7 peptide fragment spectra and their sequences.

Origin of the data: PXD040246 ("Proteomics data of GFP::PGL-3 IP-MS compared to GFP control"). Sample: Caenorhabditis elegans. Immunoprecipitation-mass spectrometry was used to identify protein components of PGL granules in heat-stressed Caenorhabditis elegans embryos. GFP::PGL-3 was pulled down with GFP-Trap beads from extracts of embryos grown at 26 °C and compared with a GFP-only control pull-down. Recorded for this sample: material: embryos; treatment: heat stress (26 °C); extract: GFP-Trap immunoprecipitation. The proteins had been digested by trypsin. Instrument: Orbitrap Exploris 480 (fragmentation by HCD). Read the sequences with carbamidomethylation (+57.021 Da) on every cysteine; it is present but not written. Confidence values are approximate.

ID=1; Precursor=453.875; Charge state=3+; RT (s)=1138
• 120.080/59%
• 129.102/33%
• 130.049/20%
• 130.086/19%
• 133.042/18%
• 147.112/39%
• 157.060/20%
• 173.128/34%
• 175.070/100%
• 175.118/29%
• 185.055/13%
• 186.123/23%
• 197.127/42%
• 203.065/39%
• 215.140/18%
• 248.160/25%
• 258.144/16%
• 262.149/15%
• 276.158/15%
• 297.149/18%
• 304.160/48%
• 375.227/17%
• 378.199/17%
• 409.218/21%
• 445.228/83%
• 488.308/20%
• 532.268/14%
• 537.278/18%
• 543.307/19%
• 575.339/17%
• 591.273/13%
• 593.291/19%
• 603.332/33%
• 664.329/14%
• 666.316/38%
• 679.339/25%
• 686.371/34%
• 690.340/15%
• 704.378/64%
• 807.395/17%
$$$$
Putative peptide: CPASQHFIDER (probable)
Explained intensity: 17%; Backbone bonds with an ion: 4 of 10; Protein's organism: Caenorhabditis elegans
Peak identities: 120.080: immonium F; 304.160: y(2); 175.118: y(1); 679.339: y(5); 133.042: a(1); 532.268: y(4)

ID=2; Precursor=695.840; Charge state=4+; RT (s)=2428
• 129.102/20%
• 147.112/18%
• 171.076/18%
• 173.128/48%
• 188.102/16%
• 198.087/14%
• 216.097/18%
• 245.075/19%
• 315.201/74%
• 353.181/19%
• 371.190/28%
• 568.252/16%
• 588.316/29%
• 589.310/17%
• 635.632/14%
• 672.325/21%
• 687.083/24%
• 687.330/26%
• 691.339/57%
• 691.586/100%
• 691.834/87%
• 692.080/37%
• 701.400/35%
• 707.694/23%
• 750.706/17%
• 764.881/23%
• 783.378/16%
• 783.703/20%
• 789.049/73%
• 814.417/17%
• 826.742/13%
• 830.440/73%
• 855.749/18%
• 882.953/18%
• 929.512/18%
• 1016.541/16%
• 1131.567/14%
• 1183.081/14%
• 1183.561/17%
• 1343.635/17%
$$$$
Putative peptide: QSSIDELNEHVGKPDDSVELCLPAK (confident)
Explained intensity: 79%; Backbone bonds with an ion: 17 of 24; Protein's organism: Caenorhabditis elegans
Peak identities: 691.586: precursor-NH3^4; 691.834: precursor-NH3^4 iso1; 315.201: y(3); 789.049: y(21)^3; 830.440: y(7); 691.339: precursor-H2O^4; 692.080: precursor-NH3^4 iso2; 701.400: y(6); 588.316: y(5); 764.881: y(14)^2; 707.694: y(19)^3; 672.325: y(12)^2; 129.102: y(1)-H2O; 245.075: int DE; 216.097: b(2); 929.512: y(8); 855.749: y(23)^3; 882.953: y(16)^2; 147.112: y(1); 814.417: y(15)^2; 750.706: y(20)^3; 1343.635: y(12); 188.102: a(2); 568.252: b(10)-H2O^2; 1016.541: y(9); 198.087: b(2)-H2O; 1131.567: y(10); 1183.081: y(21)^2; 826.742: y(22)^3

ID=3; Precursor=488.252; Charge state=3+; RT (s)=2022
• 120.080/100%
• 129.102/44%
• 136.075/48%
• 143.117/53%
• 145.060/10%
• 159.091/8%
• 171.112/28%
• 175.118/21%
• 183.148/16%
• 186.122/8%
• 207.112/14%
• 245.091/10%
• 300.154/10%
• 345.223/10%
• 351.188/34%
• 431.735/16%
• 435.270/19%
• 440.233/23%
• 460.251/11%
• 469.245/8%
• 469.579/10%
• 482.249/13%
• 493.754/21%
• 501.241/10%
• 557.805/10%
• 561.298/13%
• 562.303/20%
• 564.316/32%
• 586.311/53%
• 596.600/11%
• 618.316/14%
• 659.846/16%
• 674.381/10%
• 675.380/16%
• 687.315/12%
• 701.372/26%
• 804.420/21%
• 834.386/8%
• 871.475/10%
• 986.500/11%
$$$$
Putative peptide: GSFGKDGIHEFLR (confident)
Explained intensity: 61%; Backbone bonds with an ion: 10 of 12; Protein's organism: Caenorhabditis elegans
Peak identities: 120.080: immonium F; 586.311: y(10)^2; 143.117: int GI-CO; 351.188: y(5)^2; 564.316: y(4); 171.112: int GI; 701.372: y(5); 440.233: y(11)^3; 175.118: y(1); 493.754: y(8)^2; 435.270: y(3); 659.846: y(11)^2; 482.249: precursor-H2O^3; 986.500: y(8); 469.579: y(12)^3 iso1; 145.060: b(2); 871.475: y(7); 557.805: y(9)^2; 186.122: int GK; 469.245: y(12)^3

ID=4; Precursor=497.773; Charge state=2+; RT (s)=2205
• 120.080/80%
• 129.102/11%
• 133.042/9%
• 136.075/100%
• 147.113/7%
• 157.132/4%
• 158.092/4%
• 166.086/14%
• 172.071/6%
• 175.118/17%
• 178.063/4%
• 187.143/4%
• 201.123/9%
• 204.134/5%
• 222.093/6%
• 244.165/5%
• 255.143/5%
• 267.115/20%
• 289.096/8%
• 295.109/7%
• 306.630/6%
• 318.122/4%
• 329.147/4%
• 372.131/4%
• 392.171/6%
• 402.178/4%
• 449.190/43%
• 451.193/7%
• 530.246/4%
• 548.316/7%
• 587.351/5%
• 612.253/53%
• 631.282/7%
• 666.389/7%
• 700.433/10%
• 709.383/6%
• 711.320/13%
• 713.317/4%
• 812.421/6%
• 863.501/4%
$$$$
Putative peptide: MYLVNGIGK (confident)
Explained intensity: 32%; Backbone bonds with an ion: 5 of 8; Protein's organism: Caenorhabditis elegans
Peak identities: 136.075: immonium Y; 267.115: a(2); 129.102: y(1)-H2O; 700.433: y(7); 295.109: b(2); 147.113: y(1); 204.134: y(2); 587.351: y(6); 863.501: y(8)

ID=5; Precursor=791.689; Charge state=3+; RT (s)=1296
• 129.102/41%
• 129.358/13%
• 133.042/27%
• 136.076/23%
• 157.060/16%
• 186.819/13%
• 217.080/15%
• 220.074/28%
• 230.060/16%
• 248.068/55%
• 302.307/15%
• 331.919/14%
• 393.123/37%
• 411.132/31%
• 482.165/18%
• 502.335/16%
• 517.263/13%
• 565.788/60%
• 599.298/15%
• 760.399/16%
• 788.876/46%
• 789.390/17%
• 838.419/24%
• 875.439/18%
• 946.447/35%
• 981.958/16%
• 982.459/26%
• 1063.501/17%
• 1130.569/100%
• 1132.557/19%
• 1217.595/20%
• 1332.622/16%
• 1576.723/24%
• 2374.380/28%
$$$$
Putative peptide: CSYASEVGSTNSPSADEENIKK (probable)
Explained intensity: 80%; Backbone bonds with an ion: 10 of 21; Protein's organism: Caenorhabditis elegans
Peak identities: 1130.569: y(10); 565.788: y(10)^2; 248.068: b(2); 788.876: y(15)^2; 129.102: y(1)-H2O; 393.123: b(3)-H2O; 946.447: y(18)^2; 411.132: b(3); 220.074: a(2); 133.042: a(1); 982.459: y(19)^2 iso1; 838.419: y(16)^2; 1576.723: y(15); 136.076: immonium Y; 1217.595: y(11); 482.165: b(4); 875.439: y(7); 1063.501: y(20)^2; 230.060: b(2)-H2O; 502.335: y(4); 981.958: y(19)^2; 217.080: int SE; 517.263: y(9)^2

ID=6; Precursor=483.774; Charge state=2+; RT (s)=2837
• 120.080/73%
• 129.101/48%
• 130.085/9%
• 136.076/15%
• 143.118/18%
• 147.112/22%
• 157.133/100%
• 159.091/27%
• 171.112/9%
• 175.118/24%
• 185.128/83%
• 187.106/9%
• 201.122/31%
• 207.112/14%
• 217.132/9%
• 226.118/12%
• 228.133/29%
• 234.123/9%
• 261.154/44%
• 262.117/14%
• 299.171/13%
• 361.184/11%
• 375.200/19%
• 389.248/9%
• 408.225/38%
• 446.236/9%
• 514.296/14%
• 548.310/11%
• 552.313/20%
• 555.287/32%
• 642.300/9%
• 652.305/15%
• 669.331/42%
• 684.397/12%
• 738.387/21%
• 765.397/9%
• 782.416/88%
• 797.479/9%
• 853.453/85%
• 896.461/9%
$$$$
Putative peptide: IALNFFNK (confident)
Explained intensity: 73%; Backbone bonds with an ion: 7 of 7; Protein's organism: Caenorhabditis elegans
Peak identities: 157.133: a(2); 782.416: y(6); 853.453: y(7); 185.128: b(2); 120.080: immonium F; 129.101: y(1)-H2O; 261.154: y(2); 669.331: y(5); 408.225: y(3); 555.287: y(4); 228.133: int LN; 147.112: y(1); 375.200: int LNF; 652.305: y(5)-NH3; 262.117: int NF; 299.171: int ALN; 234.123: int NF-CO; 765.397: y(6)-NH3; 446.236: int ALNF; 130.085: y(1)-NH3

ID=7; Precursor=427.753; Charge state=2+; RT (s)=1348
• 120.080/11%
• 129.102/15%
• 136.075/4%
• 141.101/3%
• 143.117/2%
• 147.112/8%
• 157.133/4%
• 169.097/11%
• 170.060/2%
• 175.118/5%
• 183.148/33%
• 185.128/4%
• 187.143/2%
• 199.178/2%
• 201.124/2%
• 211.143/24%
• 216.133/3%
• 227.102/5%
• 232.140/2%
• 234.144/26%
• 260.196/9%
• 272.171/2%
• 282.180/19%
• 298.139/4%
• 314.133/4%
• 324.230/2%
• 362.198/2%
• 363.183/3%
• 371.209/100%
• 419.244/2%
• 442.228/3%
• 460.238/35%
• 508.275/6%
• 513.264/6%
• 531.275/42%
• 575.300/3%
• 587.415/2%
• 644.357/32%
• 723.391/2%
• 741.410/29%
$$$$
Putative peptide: IPLAPESK (confident)
Explained intensity: 88%; Backbone bonds with an ion: 7 of 7; Protein's organism: Caenorhabditis elegans
Peak identities: 371.209: y(7)^2; 531.275: y(5); 460.238: y(4); 183.148: a(2); 644.357: y(6); 741.410: y(7); 234.144: y(2); 211.143: b(2); 282.180: int PLA; 129.102: y(1)-H2O; 169.097: int AP; 147.112: y(1); 508.275: int PLAPE; 513.264: y(5)-H2O; 227.102: int PE; 157.133: int LA-CO; 314.133: int PES; 185.128: int LA; 298.139: int APE; 141.101: int AP-CO; 442.228: y(4)-H2O; 216.133: y(2)-H2O; 363.183: y(3); 324.230: b(3)